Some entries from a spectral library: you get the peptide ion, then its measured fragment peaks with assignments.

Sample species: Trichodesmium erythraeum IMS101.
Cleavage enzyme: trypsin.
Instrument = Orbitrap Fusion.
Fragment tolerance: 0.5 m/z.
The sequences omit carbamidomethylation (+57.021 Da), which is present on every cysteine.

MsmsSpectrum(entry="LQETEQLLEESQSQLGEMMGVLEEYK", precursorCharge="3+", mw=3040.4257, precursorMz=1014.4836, peakList=[(216.09,47.3),(242.16,39.8,"b2"),(310.17,72.8,"y2"),(311.17,25.2),(327.09,33.7),(353.13,25.8,"b3-H2O"),(359.16,32.3),(421.20,27.1,"y3-H2O"),(439.19,35.7,"y3"),(456.18,25.0),(470.18,29.7),(472.16,27.9,"b4"),(550.16,37.6,"y9(2+) or y4-H2O"),(566.28,25.1),(568.20,89.3,"y4"),(569.24,24.3,"y4+i"),(583.29,28.8,"b5-H2O"),(585.31,23.1),(601.24,32.8,"b5"),(681.32,70.9,"y5"),(682.31,34.9,"y5+i"),(712.26,32.9,"b6-NH3"),(714.36,31.2),(729.25,43.5,"b6"),(781.33,22.8),(824.42,42.9,"b7-H2O"),(825.41,35.2),(837.38,100.0,"y7"),(838.39,51.9,"y7+i"),(842.40,70.6,"b7"),(843.43,23.2,"b7+i"),(955.47,28.2,"b8"),(968.43,47.4,"y8"),(1099.46,44.2,"y9"),(1100.50,44.3,"y19(2+)"),(1285.46,88.1,"y11"),(1286.54,71.4,"y11+i"),(1287.61,44.9),(1398.57,40.0,"y12"),(1399.61,26.5,"y12+i")])
Match probability: 99%

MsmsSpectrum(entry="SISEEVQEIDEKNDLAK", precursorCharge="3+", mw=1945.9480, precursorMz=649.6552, peakList=[(136.05,15.2),(147.07,8.2,"y1"),(173.10,100.0,"a2"),(174.13,12.3),(189.12,10.4),(201.12,21.7,"b2"),(217.05,22.0),(218.12,9.4,"y2"),(235.12,12.4),(249.12,26.7),(277.15,18.1),(346.13,32.0),(437.66,14.0),(438.18,11.4),(445.13,8.7),(477.25,11.8),(560.27,11.1,"y5"),(597.24,8.3),(643.30,10.9),(702.34,11.3),(741.30,8.7),(743.33,16.7),(777.38,10.0),(778.32,8.2),(817.41,14.5,"y7"),(818.44,9.8,"y7+i"),(856.43,14.4,"b15-H2O(2+)"),(874.35,39.7,"y15(2+)"),(875.40,30.1),(876.34,8.6),(932.40,18.0,"y8"),(933.43,16.7),(953.45,33.7),(1045.49,12.2,"y9"),(1046.47,13.5),(1174.56,15.7,"y10"),(1175.51,13.5,"y10+i"),(1285.53,10.4),(1286.64,9.3),(1303.59,8.8)])
Match probability: 99%